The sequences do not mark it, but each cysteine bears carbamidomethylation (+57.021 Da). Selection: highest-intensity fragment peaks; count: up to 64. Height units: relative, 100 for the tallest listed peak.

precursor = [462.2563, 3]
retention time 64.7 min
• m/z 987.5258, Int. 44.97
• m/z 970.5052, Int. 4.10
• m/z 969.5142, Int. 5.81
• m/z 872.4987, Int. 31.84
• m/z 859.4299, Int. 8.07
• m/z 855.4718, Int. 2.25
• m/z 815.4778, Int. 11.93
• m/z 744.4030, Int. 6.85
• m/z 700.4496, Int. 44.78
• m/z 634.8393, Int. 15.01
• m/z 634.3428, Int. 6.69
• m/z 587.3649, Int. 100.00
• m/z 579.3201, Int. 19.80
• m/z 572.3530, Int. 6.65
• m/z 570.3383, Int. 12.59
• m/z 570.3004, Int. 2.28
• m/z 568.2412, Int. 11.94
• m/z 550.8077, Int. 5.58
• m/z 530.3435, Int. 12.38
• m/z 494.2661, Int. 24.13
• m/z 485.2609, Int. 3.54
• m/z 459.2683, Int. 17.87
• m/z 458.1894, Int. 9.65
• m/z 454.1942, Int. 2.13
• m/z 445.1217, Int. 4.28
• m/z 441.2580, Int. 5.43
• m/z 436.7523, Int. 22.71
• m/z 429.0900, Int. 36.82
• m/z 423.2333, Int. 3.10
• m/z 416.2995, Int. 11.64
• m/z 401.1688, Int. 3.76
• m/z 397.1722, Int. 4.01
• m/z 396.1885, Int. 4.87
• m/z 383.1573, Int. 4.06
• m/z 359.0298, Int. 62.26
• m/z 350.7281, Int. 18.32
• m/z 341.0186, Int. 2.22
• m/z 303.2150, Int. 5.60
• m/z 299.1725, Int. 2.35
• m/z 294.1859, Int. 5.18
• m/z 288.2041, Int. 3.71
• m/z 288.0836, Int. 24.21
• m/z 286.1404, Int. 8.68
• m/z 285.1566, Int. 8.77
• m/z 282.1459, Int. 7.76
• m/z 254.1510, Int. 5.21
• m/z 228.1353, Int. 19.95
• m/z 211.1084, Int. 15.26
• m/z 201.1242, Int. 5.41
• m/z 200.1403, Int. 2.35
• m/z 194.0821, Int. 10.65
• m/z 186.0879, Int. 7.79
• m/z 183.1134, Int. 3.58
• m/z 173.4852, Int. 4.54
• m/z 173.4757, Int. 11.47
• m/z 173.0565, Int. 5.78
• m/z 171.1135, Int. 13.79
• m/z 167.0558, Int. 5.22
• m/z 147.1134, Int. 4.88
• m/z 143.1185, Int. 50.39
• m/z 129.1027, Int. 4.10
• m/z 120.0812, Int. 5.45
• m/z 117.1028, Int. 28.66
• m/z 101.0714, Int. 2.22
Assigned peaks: y(5) (587.3649), int GL-28 (143.1185), y(9) (987.5258), y(6) (700.4496), y(8) (872.4987), int N[Deamidated]GD (288.0836), y(9)^2 (494.2661), y(8)^2 (436.7523), b(2) (228.1353), y(11)^2 (579.3201), y(6)^2 (350.7281), b(2)-17 (211.1084), y(12)-17^2 (634.8393), int GL (171.1135), y(5)-17 (570.3383), y(4) (530.3435), y(7) (815.4778), y(3) (416.2995), b(3) (285.1566), int GLN[Deamidated] (286.1404), int QG (186.0879), y(12)-18^2 (634.3428), y(9)-18 (969.5142), int N[Deamidated]G (173.0565), y(2) (303.2150), y(10)^2 (550.8077), int GNLR (441.2580), y(5)^2 (294.1859), y(1) (147.1134), y(1)-18 (129.1027), y(9)-17 (970.5052), int LN[Deamidated]GD (401.1688), y(9)-18^2 (485.2609), a(2) (200.1403), int QGL (299.1725), y(8)-17 (855.4718), imm. Q (101.0714)
Suggested sequence: VQGLN[Deamidated]GDIGNLRK (confident, 99%)
Mass error: +0.0 ppm
Intensity explained: 68%
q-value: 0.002
Protein: Uncharacterized protein (DVU_0851, Q72DS8)
Observed mass: 1383.747 Da

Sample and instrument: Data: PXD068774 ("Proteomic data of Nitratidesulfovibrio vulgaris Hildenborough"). Source species: Nitratidesulfovibrio vulgaris str. Hildenborough. Protease used: trypsin. These are HCD spectra acquired on Orbitrap Fusion.